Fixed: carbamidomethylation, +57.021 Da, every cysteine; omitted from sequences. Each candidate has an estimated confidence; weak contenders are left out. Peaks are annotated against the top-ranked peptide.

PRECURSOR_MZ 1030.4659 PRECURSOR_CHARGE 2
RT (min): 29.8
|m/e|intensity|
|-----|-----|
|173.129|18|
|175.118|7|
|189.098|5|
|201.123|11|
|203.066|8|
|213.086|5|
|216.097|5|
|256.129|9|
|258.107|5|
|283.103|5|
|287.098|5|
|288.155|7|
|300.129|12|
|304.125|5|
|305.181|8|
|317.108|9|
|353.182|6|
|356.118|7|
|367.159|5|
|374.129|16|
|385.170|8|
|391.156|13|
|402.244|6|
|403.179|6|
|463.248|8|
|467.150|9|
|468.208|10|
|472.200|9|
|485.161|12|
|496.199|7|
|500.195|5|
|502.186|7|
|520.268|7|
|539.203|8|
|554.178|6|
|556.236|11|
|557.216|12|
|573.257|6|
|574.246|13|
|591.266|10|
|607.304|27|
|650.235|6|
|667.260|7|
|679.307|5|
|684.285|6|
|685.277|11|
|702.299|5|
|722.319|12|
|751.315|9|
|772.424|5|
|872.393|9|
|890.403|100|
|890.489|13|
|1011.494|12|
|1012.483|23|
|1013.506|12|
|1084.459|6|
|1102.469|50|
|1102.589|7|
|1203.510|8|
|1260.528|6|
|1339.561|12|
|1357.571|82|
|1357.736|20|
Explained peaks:
ion	m/z
y3 +SAK	305.18
y5 +GT	463.25
y6 +G	520.27
y7 +S	607.30
y8 +D	722.32
y10 +PA	890.40
y15 2+	679.31
b2 +SL	201.12
b3 +S	288.16
b4 +D	403.18
b6 +NG	574.25
b7 +Q	702.30
y10-H2O	872.39
b4-H2O	385.17
b5-NH3	500.20
b6-H2O	556.24
b6-NH3	557.22
b7-H2O	684.29
b7-NH3	685.28
a2	173.13
GGT internal	216.10
PGT internal	256.13
DNG internal	287.10
NGQ internal	300.13
SDN internal	317.11
PGTP internal	353.18
SDNG internal	374.13
PGTPD internal	468.21
PDPAD internal	496.20
Best hit: SLSDNGQPGTPDPADSGGTSAK selected as M+1, probability 0.90
Formula: C82H131N25O37 | Share of listed intensity explained: 47% | Source protein: Small subunit processome component 20 homolog (UTP20, O75691) | Residues: 1732-1753 | Species: Homo sapiens | Neutral mass: 2058.917 Da (M+1 peak) | Stretches of unproven order: S1-L2, N5-G6, P8-D12, P13-A14, G18-T19, S20-K22

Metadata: The sample was obtained from Homo sapiens. Conditions of this sample: clinical group: histologically normal; time: adult; material: CD8+ T cells; extract: basic reversed-phase peptide fractionation; method: basic reversed-phase fractionation, LTQ Orbitrap Elite; fraction: 14. The peptides come from proteins digested with trypsin. Acquired with HCD fragmentation.